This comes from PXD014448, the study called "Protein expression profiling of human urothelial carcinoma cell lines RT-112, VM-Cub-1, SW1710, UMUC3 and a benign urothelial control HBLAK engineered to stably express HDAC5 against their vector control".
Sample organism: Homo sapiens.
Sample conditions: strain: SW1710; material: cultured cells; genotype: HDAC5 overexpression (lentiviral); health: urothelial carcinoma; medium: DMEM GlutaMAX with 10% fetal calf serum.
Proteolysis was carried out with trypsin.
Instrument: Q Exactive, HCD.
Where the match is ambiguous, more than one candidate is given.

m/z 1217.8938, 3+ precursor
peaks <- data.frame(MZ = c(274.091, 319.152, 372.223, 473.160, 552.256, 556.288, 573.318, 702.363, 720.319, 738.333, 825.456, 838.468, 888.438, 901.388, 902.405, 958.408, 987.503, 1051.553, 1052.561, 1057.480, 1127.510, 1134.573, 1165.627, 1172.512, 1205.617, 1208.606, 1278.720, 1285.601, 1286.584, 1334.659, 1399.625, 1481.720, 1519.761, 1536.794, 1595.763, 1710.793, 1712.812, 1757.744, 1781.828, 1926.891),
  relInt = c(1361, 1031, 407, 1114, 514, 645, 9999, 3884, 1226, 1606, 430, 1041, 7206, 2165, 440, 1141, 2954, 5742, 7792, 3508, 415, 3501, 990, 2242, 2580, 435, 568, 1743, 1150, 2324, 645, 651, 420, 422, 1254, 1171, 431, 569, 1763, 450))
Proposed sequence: HAQGGTWYGVDINNEDIADNFEAFVWEPAMVR (confidence 0.99)
Elemental formula: C164H231N43O51S | Precursor error: +1.9 ppm | Cleavages seen: 20 of 31 | Protein: T-complex protein 1 subunit eta (CCT7, Q99832) | Residues: 468-499 | Precursor neutral mass: 3650.660 Da | Stretches of unproven order: H1-T6, N14-D16, P28-R32
Explained peaks:
- 573.318: y5
- 888.438: y7
- 702.363: y6
- 1057.480: b10
- 1134.573: y9
- 987.503: y8
- 1205.617: y10
- 1334.659: y11
- 1172.512: b11
- 901.388: b8
- 1781.828: y15
- 1285.601: b12
- 738.333: b7
- 1595.763: y13
- 720.319: b7-H2O
- 1710.793: y14
- 958.408: b9
- 473.160: NNED internal
- 319.152: b3-H2O
- 1481.720: y12
- 556.288: y5-NH3
- 1399.625: b13
- 1757.744: b16
- 552.256: b6